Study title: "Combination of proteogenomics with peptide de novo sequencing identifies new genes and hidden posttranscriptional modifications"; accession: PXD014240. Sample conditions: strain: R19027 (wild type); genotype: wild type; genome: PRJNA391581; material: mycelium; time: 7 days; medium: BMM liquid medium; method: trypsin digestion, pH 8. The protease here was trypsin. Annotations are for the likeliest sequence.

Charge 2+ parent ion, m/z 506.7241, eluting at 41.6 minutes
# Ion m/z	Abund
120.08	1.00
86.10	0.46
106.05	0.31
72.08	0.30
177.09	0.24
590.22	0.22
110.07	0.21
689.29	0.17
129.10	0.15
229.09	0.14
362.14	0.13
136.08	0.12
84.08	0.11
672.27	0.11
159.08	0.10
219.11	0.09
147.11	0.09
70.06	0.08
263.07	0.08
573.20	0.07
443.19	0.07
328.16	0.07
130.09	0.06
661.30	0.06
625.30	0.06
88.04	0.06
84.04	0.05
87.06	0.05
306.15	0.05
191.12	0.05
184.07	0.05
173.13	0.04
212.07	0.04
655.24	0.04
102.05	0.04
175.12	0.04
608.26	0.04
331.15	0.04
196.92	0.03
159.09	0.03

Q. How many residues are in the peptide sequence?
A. 9 residues.

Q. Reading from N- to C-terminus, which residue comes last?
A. Serine, written S.

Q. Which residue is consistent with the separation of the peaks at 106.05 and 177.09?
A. The difference is 71.04, which corresponds to alanine (A), residue mass 71.04.

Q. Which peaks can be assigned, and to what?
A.
- 106.05: y(1)
- 177.09: y(2)
- 229.09: b(2)
- 328.16: b(3)
- 443.19: b(4)
- 590.22: b(5)
- 689.29: b(6)
- 88.04: y(1)-18
- 159.08: y(2)-18
- 306.15: y(3)-18
- 212.07: b(2)-17
- 573.20: b(5)-17
- 672.27: b(6)-17
- 87.06: a(1)
- 661.30: a(6)
- 191.12: internal FA-28
- 219.11: internal FA
- 263.07: internal DM[Oxidation]
- 362.14: internal VDM[Oxidation]
- 72.08: immonium V
- 120.08: immonium F

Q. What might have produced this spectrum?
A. NNVDM[Oxidation]VFAS - almost certain, 99%

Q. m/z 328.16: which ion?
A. You are looking at b(3) at m/z 328.16, which corresponds to the first 3 residues (NNV), charge 1+.

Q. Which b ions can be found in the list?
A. b2, b3, b4, b5 and b6.

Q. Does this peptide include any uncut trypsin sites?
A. Missed sites: 0.

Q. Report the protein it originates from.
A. Pyruvate kinase (SMACR_04927, A0A8S8ZME6), residues 218 to 226.